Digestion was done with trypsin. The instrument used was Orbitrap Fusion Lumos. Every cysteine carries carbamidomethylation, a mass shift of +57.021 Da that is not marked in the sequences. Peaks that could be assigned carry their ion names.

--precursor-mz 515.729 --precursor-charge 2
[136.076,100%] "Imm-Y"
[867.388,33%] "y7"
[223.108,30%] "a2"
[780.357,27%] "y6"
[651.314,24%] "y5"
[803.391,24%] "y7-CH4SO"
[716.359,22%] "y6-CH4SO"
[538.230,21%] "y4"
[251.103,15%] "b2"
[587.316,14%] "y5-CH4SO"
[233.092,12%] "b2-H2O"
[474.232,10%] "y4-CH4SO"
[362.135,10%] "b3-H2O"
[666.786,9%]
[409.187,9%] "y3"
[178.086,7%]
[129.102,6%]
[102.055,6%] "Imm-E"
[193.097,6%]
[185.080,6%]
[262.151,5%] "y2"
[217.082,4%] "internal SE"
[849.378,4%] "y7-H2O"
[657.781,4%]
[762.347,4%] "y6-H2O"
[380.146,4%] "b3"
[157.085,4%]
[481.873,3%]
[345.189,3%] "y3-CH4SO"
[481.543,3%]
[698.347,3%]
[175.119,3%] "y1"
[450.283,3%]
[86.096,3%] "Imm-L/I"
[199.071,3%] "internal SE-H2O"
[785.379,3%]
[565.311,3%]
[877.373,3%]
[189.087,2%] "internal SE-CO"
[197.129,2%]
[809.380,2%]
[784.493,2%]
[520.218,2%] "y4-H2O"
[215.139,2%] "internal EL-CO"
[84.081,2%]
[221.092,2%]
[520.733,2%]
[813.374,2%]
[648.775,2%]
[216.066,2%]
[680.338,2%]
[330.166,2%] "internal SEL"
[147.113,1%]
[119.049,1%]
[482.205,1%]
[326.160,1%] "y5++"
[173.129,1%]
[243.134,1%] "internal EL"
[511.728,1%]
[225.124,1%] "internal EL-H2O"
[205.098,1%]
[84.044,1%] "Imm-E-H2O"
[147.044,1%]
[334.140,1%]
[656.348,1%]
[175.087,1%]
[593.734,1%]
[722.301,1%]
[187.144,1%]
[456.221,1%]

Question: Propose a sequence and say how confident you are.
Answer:
1. YSELEM(ox)SR, probability 0.99

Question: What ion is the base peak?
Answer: That's Imm-Y at m/z 136.076, in other words the immonium ion of tyrosine.